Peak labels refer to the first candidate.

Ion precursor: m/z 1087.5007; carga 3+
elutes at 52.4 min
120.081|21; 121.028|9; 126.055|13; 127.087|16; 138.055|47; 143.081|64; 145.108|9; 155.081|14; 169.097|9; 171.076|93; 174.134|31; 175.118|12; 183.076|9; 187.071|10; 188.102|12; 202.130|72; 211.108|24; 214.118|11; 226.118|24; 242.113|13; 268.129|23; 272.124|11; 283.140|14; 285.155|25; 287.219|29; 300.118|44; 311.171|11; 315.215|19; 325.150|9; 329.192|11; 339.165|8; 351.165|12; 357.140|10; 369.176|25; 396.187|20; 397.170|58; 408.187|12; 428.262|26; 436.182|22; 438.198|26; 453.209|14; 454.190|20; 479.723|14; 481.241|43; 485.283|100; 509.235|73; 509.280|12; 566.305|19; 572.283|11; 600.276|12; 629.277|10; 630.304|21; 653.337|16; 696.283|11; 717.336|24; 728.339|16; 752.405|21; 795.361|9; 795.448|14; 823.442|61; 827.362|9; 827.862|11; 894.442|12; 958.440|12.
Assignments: 120.08 -> immonium F, 145.11 -> intact tag, 174.13 -> a1, 175.12 -> y1, 202.13 -> b1, 242.11 -> int P[+15.9949]GA, 268.13 -> int P[+15.9949]GP, 283.14 -> int GPQ, 287.22 -> a2, 300.12 -> int P[+15.9949]GE, 315.22 -> b2, 325.15 -> int GPP[+15.9949]G, 329.19 -> y3, 339.17 -> int PP[+15.9949]GA, 357.14 -> int GEP[+15.9949]G, 396.19 -> int P[+15.9949]GPQ, 397.17 -> int PP[+15.9949]GE, 428.26 -> b3, 438.20 -> int P[+15.9949]GPP[+15.9949]G, 453.21 -> int P[+15.9949]GPQG, 479.72 -> y10^2, 485.28 -> b4, 509.24 -> int P[+15.9949]GPP[+15.9949]GA, 509.28 -> y5-CH4SO, 566.31 -> y6-CH4SO, 600.28 -> int P[+15.9949]GPQGF, 629.28 -> y13^2, 630.30 -> y6, 653.34 -> y7-CH4SO, 717.34 -> y7, 752.41 -> b7, 795.36 -> y17-CH4SO^2, 795.45 -> a8, 823.44 -> b8, 827.36 -> y17^2, 827.86 -> y17^2 iso1, 894.44 -> y10-CH4SO, 958.44 -> y10
Possible identities: {"[+144.1021]-GLP[+15.9949]GPP[+15.9949]GAP[+15.9949]GPQGFQGPP[+15.9949]GEP[+15.9949]GEP[+15.9949]GASGPM[+15.9949]GPR": 0.35}
Measured neutral mass: 3259.480 Da

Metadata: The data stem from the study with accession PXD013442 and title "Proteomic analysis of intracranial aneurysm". Biological source: Homo sapiens. Peptides were generated by digestion with trypsin. Fragment spectra were generated by HCD and measured on LTQ Orbitrap.